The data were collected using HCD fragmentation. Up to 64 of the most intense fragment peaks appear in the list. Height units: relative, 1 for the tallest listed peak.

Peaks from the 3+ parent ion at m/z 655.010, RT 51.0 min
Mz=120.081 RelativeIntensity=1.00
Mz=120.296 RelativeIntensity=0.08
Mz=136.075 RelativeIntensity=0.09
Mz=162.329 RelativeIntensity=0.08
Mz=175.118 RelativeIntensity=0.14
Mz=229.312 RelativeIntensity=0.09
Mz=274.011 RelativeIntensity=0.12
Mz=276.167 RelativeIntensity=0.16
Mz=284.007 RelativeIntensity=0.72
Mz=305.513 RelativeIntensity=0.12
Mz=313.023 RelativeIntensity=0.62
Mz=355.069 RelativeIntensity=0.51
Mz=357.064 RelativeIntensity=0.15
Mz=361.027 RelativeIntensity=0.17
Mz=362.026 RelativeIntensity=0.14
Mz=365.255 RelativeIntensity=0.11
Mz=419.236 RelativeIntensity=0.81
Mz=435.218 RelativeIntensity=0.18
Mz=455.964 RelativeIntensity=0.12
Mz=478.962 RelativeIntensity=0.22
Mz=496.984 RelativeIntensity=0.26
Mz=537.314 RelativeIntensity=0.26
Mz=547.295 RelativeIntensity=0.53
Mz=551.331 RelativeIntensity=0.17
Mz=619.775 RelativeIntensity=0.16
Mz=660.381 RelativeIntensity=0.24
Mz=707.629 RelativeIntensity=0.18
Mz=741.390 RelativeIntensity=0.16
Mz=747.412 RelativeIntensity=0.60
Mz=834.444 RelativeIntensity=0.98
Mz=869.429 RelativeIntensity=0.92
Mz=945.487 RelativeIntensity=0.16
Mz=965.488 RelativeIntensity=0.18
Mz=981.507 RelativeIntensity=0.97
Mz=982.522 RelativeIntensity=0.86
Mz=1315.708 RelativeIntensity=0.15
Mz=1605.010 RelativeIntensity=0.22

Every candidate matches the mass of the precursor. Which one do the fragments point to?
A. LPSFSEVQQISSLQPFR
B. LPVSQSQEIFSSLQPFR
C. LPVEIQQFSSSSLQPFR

B fits best. How many b and y ions does each candidate match? 6 for A, 9 for B and 6 for C.

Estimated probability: 99%
Peak annotations:
120.08,immonium F
175.12,y1
419.24,y3
547.30,y4
660.38,y5
747.41,y6
834.44,y7
869.43,b8
965.49,b9-17
981.51,y8
982.52,b9